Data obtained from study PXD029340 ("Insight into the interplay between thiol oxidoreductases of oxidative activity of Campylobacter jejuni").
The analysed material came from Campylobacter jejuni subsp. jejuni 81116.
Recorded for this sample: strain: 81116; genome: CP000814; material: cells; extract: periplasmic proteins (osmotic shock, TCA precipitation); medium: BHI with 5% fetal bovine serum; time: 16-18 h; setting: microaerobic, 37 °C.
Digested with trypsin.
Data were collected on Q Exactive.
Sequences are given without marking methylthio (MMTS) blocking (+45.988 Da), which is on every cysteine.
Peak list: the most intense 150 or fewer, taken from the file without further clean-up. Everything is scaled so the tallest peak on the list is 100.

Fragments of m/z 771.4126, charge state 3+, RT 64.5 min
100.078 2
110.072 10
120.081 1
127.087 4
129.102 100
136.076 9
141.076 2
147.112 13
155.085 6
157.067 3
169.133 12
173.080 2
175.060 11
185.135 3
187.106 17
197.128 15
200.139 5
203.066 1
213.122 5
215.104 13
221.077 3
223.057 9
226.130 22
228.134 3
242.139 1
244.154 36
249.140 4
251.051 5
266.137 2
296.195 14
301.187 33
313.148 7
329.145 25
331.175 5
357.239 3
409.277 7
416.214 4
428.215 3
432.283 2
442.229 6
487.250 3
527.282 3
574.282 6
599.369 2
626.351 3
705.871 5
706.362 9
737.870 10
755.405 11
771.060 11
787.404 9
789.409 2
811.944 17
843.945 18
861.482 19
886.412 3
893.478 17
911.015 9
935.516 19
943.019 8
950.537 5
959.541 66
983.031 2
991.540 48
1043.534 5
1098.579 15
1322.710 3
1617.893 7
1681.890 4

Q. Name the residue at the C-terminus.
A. It is lysine (K).

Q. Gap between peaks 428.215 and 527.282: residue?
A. The spacing of 99.067 matches valine (V), whose residue mass is 99.068.

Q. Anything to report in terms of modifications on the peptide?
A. Yes, it bears oxidation on M11.

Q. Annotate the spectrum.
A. 147.112: y1 +K, 301.187: y3 +GP, 416.214: y4 +D, 487.250: y5 +A, 574.282: y6 +S, 1043.534: y11, 737.870: y15 2+, 787.404: y16 2+ +V, 843.945: y17 2+ +L, 893.478: y18 2+ +V, 943.019: y19 2+ +V, 991.540: y20 2+ +P, 203.066: b2 +SD, 428.215: b4 +KP, 527.282: b5 +V, 626.351: b6 +V, 129.102: y1-H2O, 705.871: y15-CH4SO 2+, 755.405: y16-CH4SO 2+, 811.944: y17-CH4SO 2+, 861.482: y18-CH4SO 2+, 911.015: y19-CH4SO 2+, 959.541: y20-CH4SO 2+, 983.031: y20-NH3 2+, 313.148: b3-H2O, 228.134: int VGA, 296.195: int PVV, 409.277: int PVVL

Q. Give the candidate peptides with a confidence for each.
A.
1) SDKPVVLVGAM[Oxidation]RPSTAISADGPK [99%]

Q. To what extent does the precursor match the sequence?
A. m/z calculated: 771.4141. Resulting error: -2.0 ppm.

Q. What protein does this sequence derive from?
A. L-asparagine amidohydrolase (APU83_04255, A0A5T0Z5W8), residues 128 to 150; number of other genes with the same peptide: 35.

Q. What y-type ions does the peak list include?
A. y1, y3, y4, y5, y6, y11, y15, y16, y17, y18, y19 and y20.